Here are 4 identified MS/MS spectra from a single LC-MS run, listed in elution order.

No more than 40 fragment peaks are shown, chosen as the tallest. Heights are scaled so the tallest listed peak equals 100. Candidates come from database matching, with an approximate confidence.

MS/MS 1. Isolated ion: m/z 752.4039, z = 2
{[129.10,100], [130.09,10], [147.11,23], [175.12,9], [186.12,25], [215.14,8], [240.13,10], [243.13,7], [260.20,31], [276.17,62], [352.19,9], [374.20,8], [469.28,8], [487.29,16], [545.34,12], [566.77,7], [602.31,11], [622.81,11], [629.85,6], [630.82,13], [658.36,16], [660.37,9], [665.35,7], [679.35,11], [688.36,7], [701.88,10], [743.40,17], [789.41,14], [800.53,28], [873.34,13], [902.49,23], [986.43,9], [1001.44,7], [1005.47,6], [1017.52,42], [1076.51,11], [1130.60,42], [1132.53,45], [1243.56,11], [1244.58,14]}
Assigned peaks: 147.11 y1, 260.20 y2, 545.34 y4, 660.37 y5, 789.41 y6, 902.49 y7, 1017.52 y8, 1130.60 y9, 629.85 y10²⁺, 658.36 y11²⁺, 701.88 y12²⁺, 374.20 b4, 487.29 b5, 602.31 b6, 622.81 b11²⁺, 679.35 b12²⁺, 129.10 y1-H2O, 130.09 y1-NH3, 469.28 b5-H2O, 743.40 p-H2O²⁺, 186.12 internal GK, 215.14 internal IE-CO, 243.13 internal IE
Proposed peptide: TSGKLDIEDREIK (almost certain, 99%)

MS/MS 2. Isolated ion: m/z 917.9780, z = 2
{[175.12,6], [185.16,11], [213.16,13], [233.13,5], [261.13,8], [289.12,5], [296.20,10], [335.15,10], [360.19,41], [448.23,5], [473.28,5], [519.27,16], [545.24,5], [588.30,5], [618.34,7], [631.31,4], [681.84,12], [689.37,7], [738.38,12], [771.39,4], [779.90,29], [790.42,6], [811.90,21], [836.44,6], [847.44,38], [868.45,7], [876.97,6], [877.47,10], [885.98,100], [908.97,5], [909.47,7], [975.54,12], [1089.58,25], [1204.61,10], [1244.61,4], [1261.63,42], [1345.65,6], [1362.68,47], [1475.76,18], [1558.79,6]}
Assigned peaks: 175.12 y1, 335.15 y2, 448.23 y3, 519.27 y4, 618.34 y5, 689.37 y6, 790.42 y7, 847.44 y8, 975.54 y9, 1089.58 y10, 1204.61 y11, 1261.63 y12, 631.31 y12²⁺, 1362.68 y13, 681.84 y13²⁺, 1475.76 y14, 738.38 y14²⁺, 811.90 y15²⁺, 868.45 y16²⁺, 213.16 b2, 360.19 b3, 473.28 b4, 1244.61 y12-NH3, 1345.65 y13-NH3, 1558.79 y15-CH4SO, 779.90 y15-CH4SO²⁺, 836.44 y16-CH4SO²⁺, 296.20 b3-CH4SO, 185.16 a2, 885.98 p-CH4SO²⁺, 908.97 p-H2O²⁺, 909.47 p-NH3²⁺, 233.13 internal IM(+15.99)-CO, 261.13 internal IM(+15.99)
Proposed peptide: VIM(+15.99)ITGDNKGTAVAIC(+57.02)R (almost certain, 99%)

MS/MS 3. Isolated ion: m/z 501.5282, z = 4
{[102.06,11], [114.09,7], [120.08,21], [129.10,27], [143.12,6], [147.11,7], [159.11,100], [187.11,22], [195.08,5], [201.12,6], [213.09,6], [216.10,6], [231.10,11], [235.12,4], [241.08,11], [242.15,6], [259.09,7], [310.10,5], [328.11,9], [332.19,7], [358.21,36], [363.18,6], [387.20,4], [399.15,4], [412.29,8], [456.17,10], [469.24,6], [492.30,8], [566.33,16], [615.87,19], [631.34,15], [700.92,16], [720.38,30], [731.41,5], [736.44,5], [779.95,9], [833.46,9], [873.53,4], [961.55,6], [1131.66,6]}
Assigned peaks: 147.11 y1, 358.21 y4, 720.38 y7, 833.46 y8, 961.55 y9, 1131.66 y11, 566.33 y11²⁺, 615.87 y12²⁺, 700.92 y14²⁺, 736.44 y15²⁺, 779.95 y16²⁺, 187.11 b2, 129.10 y1-H2O, 469.24 y5-NH3, 159.11 a2, 216.10 internal SAG, 231.10 internal EE-CO, 235.12 internal PH, 241.08 internal EE-H2O, 242.15 internal AGL, 259.09 internal EE, 363.18 internal PHQ, 412.29 internal GLKL, 102.06 imm E
Proposed peptide: SVEESAGLVGLKLPHQPGGK (almost certain, 99%)

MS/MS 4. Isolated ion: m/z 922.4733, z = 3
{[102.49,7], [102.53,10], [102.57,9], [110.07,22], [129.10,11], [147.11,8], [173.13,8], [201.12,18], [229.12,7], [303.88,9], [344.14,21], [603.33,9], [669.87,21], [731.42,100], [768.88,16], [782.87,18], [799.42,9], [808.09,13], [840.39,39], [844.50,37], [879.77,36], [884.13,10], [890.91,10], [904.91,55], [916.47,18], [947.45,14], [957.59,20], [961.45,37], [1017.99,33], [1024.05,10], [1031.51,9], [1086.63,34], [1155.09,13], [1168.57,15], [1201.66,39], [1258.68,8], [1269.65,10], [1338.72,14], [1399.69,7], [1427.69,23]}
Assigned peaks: 147.11 y1, 731.42 y6, 844.50 y7, 957.59 y8, 1086.63 y9, 1201.66 y10, 1338.72 y11, 669.87 y11²⁺, 799.42 y14²⁺, 1024.05 y18²⁺, 1155.09 y20²⁺, 808.09 y21³⁺, 884.13 y23³⁺, 229.12 b2, 344.14 b3, 1031.51 b9, 1168.57 b10, 1427.69 b13, 782.87 b14²⁺, 840.39 b15²⁺, 904.91 b16²⁺, 961.45 b17²⁺, 1017.99 b18²⁺, 129.10 y1-H2O, 201.12 a2, 1399.69 a13, 916.47 p-H2O³⁺, 110.07 imm H
Proposed peptide: DLDIFDRVGHSTAHDEIIPMSIRK (almost certain, 99%)

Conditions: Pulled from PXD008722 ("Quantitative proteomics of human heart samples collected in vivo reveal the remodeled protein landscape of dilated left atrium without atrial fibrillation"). Taxonomy: Homo sapiens. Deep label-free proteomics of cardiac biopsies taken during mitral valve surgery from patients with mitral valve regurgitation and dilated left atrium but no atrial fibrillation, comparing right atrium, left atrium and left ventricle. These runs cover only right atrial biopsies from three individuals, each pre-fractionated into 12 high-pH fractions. Sample conditions: material: right atrium biopsy; clinical group: mitral valve regurgitation; fraction: 2. The protease here was trypsin. Data were collected with HCD fragmentation on Q Exactive.